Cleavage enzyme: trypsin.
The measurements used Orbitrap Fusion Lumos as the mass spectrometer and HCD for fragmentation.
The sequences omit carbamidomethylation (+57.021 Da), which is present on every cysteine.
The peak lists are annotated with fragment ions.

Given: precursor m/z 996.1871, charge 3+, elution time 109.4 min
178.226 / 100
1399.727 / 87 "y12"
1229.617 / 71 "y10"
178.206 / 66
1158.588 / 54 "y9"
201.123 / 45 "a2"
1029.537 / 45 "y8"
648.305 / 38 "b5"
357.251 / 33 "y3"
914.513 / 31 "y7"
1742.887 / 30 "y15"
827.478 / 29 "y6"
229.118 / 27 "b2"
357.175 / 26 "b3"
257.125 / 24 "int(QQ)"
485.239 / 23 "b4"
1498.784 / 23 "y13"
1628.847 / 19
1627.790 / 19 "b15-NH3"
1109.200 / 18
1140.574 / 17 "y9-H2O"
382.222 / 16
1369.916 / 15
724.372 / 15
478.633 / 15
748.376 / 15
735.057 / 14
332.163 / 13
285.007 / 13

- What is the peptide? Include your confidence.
  DLQQYVSVVVLDEVGLAEDSPK(+114.04)MPLK
Chance of being right: 99%
Also possible: -

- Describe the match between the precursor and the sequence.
  Compared with the calculated m/z (996.1862), the error amounts to +0.9 ppm.

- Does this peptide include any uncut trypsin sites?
  There are none.

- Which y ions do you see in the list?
  y3, y6, y7, y8, y9, y10, y12, y13 and y15.